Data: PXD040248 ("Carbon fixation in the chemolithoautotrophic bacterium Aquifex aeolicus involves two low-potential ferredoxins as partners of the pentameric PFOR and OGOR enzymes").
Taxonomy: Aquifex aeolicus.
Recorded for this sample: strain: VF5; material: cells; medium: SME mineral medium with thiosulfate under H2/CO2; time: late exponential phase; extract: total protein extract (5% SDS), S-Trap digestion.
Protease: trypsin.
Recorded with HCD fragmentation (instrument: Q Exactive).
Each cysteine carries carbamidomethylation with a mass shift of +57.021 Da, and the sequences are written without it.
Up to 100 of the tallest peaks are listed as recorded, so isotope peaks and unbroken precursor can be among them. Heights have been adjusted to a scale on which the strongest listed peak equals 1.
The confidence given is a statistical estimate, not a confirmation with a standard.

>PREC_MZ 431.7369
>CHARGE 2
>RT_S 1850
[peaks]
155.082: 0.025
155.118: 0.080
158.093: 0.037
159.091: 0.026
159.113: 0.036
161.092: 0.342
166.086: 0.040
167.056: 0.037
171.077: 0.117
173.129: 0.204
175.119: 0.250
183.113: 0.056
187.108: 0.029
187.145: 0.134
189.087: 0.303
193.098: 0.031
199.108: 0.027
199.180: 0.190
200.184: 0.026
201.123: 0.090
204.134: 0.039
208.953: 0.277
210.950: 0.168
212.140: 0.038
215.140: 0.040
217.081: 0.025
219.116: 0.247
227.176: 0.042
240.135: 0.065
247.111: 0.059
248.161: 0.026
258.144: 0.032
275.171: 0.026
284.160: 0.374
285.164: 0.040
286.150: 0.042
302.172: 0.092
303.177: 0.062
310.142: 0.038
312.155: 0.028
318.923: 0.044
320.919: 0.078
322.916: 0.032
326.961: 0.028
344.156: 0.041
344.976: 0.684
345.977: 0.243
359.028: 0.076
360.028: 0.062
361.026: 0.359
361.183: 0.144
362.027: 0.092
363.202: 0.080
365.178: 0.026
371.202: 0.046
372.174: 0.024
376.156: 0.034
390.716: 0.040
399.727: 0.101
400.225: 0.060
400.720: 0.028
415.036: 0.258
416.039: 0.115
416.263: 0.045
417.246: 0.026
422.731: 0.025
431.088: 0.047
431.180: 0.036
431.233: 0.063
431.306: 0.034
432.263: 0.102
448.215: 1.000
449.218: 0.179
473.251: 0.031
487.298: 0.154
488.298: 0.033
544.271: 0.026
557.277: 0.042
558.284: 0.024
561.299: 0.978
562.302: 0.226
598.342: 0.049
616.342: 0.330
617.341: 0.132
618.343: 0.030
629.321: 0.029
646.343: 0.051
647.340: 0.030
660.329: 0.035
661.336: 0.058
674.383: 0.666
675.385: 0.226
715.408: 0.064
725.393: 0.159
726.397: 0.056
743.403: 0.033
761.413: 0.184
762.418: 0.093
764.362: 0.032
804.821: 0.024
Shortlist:
* TSLISGER, probability 0.99
Chemical formula: C35H63N11O14; Calculated monoisotopic mass: 861.4556 Da; Explained intensity: 52%; Cleavages seen: 6 of 7; Protein: ATP phosphoribosyltransferase regulatory subunit (hisZ, O67223); Order not shown by the fragments: G6-E7
Assignments: 158.093 y1-NH3+ | 161.092 a2+ | 171.077 b2-H2O+ | 173.129 int SL-CO | 175.119 y1+ | 183.113 int SL-H2O | 189.087 b2+ | 199.180 int LI-CO | 200.184 int LI-CO iso1 | 201.123 int SL | 227.176 int LI | 240.135 int ISG-H2O | 258.144 int ISG | 284.160 b3-H2O+ | 285.164 b3-H2O+ iso1 | 286.150 y2-H2O+ | 302.172 b3+ | 344.156 y3-NH3+ | 361.183 y3+ | 422.731 parent-H2O++ | 448.215 y4+ | 449.218 y4+ iso1 | 544.271 y5-NH3+ | 561.299 y5+ | 562.302 y5+ iso1 | 674.383 y6+ | 675.385 y6+ iso1 | 743.403 y7-H2O+ | 761.413 y7+ | 762.418 y7+ iso1